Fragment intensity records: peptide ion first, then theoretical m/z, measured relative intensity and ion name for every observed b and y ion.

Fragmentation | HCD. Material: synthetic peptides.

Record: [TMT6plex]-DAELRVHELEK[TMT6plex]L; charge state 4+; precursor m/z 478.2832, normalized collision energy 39
132.10: 60 y1
345.20: 150 b1
350.87: 80 b7 3+
393.88: 140 b8 3+
407.73: 480 b5 2+
416.23: 180 b2
431.58: 20 b9 3+
457.27: 150 b6 2+
474.59: 20 b10 3+
489.36: 470 y2
525.80: 1000 b7 2+
545.28: 270 b3
590.32: 600 b8 2+
593.68: 20 b11 3+
618.40: 330 y3
646.86: 50 b9 2+
658.36: 40 b4
711.38: 50 b10 2+
731.49: 80 y4
913.53: 10 b6

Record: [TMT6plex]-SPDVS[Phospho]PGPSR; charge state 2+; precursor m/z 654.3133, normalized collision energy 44
175.12: 660 y1
317.20: 750 b1
359.20: 130 y3
416.23: 50 y4
513.28: 1000 y5
529.28: 850 b3
628.35: 120 b4

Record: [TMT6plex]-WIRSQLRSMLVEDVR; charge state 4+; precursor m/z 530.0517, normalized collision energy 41
175.12: 300 y1
274.19: 1000 y2
343.22: 30 b3 2+
389.21: 40 y3
390.58: 30 b7 3+
416.25: 50 b1
419.59: 20 b8 3+
450.77: 20 b5 2+
463.27: 30 b9 3+
500.96: 40 b10 3+
507.31: 30 b6 2+
518.26: 60 y4
529.33: 40 b2
530.29: 220 y13 3+
533.98: 40 b11 3+
577.00: 80 b12 3+
609.34: 40 y10 2+
615.34: 380 b13 3+
617.33: 70 y5
648.36: 20 b14 3+
673.37: 20 y11 2+
694.40: 10 b9 2+
716.88: 20 y12 2+
730.41: 40 y6
750.94: 30 b10 2+

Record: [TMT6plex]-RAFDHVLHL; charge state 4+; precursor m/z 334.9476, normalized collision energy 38
132.10: 40 y1
193.64: 50 b1 2+
229.16: 30 b2 2+
269.16: 130 y2
302.69: 40 b3 2+
360.21: 1000 b4 2+
382.24: 20 y3
386.27: 10 b1
428.73: 210 b5 2+
478.27: 20 b6 2+
604.38: 20 b3
719.40: 70 b4
856.46: 20 b5

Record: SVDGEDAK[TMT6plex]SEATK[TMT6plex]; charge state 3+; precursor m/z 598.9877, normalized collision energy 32
187.11: 290 b2
302.13: 120 b3
359.16: 50 b4
376.28: 150 y1
477.32: 240 y2
548.36: 460 y3
561.35: 190 y6 2+
596.87: 320 y7 2+
654.38: 310 y8 2+
677.40: 120 y4
718.90: 90 y9 2+
747.41: 380 y10 2+
764.44: 330 y5
804.93: 1000 y11 2+

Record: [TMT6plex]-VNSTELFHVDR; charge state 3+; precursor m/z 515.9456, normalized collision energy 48
175.12: 1000 y1
263.64: 333 y4 2+
290.15: 185 y2
329.24: 685 b1
389.21: 519 y3
443.28: 704 b2
526.27: 370 y4
530.31: 407 b3
631.36: 333 b4
673.34: 204 y5
760.40: 463 b5
786.43: 74 y6
873.49: 56 b6

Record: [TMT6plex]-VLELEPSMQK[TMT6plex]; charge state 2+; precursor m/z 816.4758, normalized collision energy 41
329.24: 830 b1
376.28: 340 y1
442.32: 470 b2
504.33: 200 y2
571.37: 1000 b3
635.37: 140 y3
684.45: 300 b4
722.41: 90 y4
813.49: 280 b5
819.46: 520 y5
910.54: 20 b6
948.50: 60 y6
997.58: 30 b7
1061.59: 40 y7
1190.63: 20 y8
1303.71: 20 y9

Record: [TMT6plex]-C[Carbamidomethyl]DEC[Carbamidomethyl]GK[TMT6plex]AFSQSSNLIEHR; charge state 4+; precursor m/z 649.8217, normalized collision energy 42
156.59: 30 y2 2+
175.12: 710 y1
277.66: 20 y4 2+
312.18: 910 y2
334.20: 30 y5 2+
390.20: 130 b1
441.22: 460 y3
505.23: 530 b2
554.30: 570 y4
604.79: 1000 b6 2+
634.27: 310 b3
640.31: 990 b7 2+
667.39: 260 y5
713.85: 290 b8 2+
757.36: 200 b9 2+
781.43: 200 y6
794.30: 40 b4
821.39: 120 b10 2+
864.91: 50 b11 2+
868.46: 120 y7
908.42: 30 b12 2+
955.50: 120 y8
965.45: 60 b13 2+
1170.59: 20 y10

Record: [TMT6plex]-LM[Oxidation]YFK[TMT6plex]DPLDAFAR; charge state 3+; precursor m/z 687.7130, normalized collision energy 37
175.12: 234 y1
246.16: 21 y2
343.25: 170 b1
464.26: 617 y4
490.29: 21 b2
579.29: 21 y5
631.36: 21 y9 2+
636.86: 340 b6 2+
704.89: 43 y10 2+
786.42: 64 y11 2+
789.43: 1000 y7
799.44: 170 b9 2+
800.42: 21 b4
834.96: 64 b10 2+
904.45: 43 y8
908.49: 21 b11 2+

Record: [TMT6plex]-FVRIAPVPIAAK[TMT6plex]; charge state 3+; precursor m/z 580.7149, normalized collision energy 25
316.71: 60 b3 2+
364.75: 1000 y5 2+
373.25: 20 b4 2+
376.28: 150 y1
408.77: 150 b5 2+
447.31: 330 y2
457.29: 90 b6 2+
498.33: 30 y8 2+
506.83: 880 b7 2+
518.35: 750 y3
555.36: 300 b8 2+
611.90: 590 b9 2+
631.43: 210 y4
632.92: 20 y10 2+
647.42: 430 b10 2+
682.45: 60 y11 2+
682.93: 180 b11 2+
728.49: 810 y5
816.53: 40 b5
827.56: 30 y6
924.61: 90 y7
995.65: 150 y8
1012.65: 600 b7

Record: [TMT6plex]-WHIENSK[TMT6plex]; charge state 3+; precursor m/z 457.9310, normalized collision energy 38
277.16: 363 b2 2+
333.70: 22 b3 2+
376.28: 341 y1
398.22: 66 b4 2+
416.25: 385 b1
455.24: 11 b5 2+
463.31: 308 y2
553.31: 1000 b2
577.35: 428 y3
666.39: 33 b3
706.39: 319 y4
819.48: 33 y5

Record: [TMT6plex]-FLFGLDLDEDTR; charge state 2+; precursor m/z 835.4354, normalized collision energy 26
175.12: 50 y1
276.17: 1000 y2
377.24: 140 b1
391.19: 50 y3
490.32: 100 b2
520.24: 210 y4
635.26: 20 y5
637.39: 110 b3
694.41: 40 b4
748.35: 210 y6
807.50: 90 b5
863.37: 40 y7
922.52: 190 b6
1033.48: 50 y9
1035.61: 30 b7
1150.63: 110 b8
1180.55: 60 y10
1394.70: 270 b10

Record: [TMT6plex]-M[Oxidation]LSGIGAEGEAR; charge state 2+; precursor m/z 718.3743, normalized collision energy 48
175.12: 910 y1
246.16: 1000 y2
375.20: 40 y3
377.21: 90 b1
432.22: 490 y4
490.29: 30 b2
561.26: 50 y5
577.32: 20 b3
632.30: 70 y6
634.34: 70 b4
689.32: 120 y7
747.43: 20 b5
802.41: 30 y8
804.45: 30 b6
859.43: 230 y9
946.46: 160 y10
1059.54: 90 y11

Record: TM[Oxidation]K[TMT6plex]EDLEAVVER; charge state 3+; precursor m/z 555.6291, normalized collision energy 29
175.12: 180 y1
202.12: 20 y3 2+
249.09: 140 b2
303.68: 290 b3 2+
368.20: 250 b4 2+
403.23: 280 y3
425.71: 540 b5 2+
482.25: 120 b6 2+
502.30: 410 y4
546.78: 150 b7 2+
573.34: 940 y5
582.29: 40 b8 2+
606.35: 40 b3
702.38: 1000 y6
708.90: 820 y10 2+
735.39: 40 b4
782.42: 30 y11 2+
815.46: 460 y7
850.42: 40 b5
930.49: 220 y8
1059.53: 50 y9